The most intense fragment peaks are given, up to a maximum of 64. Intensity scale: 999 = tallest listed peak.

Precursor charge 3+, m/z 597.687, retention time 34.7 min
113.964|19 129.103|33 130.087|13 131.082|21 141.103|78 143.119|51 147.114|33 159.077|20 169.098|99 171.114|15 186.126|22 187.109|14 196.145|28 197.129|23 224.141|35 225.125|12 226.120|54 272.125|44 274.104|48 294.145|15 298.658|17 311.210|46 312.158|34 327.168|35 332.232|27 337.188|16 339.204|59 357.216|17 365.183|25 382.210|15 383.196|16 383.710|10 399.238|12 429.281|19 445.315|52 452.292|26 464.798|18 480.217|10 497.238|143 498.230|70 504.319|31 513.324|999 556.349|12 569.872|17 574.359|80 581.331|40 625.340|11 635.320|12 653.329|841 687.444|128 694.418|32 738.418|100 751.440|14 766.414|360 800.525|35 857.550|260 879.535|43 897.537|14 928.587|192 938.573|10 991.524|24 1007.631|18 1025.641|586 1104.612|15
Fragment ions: 147.114 [y1 +K] | 332.232 [y3 +GK] | 445.315 [y4 +L] | 574.359 [y5 +E] | 687.444 [y6 +I] | 800.525 [y7 +L] | 857.550 [y8 +G] | 429.281 [y8^2] | 928.587 [y9 +A] | 464.798 [y9^2] | 1025.641 [y10 +P] | 513.324 [y10^2] | 569.872 [y11^2 +I] | 497.238 [b5] | 653.329 [b7 +VG] | 766.414 [b8 +I] | 991.524 [b11 +PAG] | 1104.612 [b12 +L] | 129.103 [y1-H2O] | 130.087 [y1-NH3] | 556.349 [y5-H2O] | 1007.631 [y10-H2O] | 504.319 [y10-H2O^2] | 224.141 [b2-H2O] | 225.125 [b2-NH3] | 312.158 [b3-NH3] | 382.210 [b4-H2O] | 383.196 [b4-NH3] | 480.217 [b5-NH3] | 635.320 [b7-H2O] | 738.418 [a8] | 131.082 [int. SA-CO] | 141.103 [int. PA-CO] | 143.119 [int. GI-CO] | 159.077 [int. SA] | 169.098 [int. PA] | 171.114 [int. GI] | 186.126 [int. GK] | 226.120 [int. PAG] | 339.204 [int. GIPA] | 452.292 [int. PAGLI] | 581.331 [int. PAGLIE]
Likeliest peptide: QLSAD(-h2o)VGIPAGLIELGKK
Match confidence: uncertain
Not ruled out: QLS(-h2o)ADVGIPAGLIELGKK [outside chance]
Too few site-determining ions to place the modification firmly.
Source protein: L-threonine dehydrogenase (C3Y92_00550, A0A4P6HFU0)
Neutral mass: 1790.039 Da

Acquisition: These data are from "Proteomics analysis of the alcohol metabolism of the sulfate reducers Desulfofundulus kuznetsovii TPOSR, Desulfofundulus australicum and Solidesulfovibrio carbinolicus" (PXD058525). Sample conditions: material: cells; genotype: wild type; treatment: electron donor: methanol; dose: 20 mM; medium: sulfate basal medium with cobalt and vitamin B12; time: mid-exponential phase. Protein cleavage by trypsin. Spectra from Orbitrap Exploris 480, fragmentation method HCD.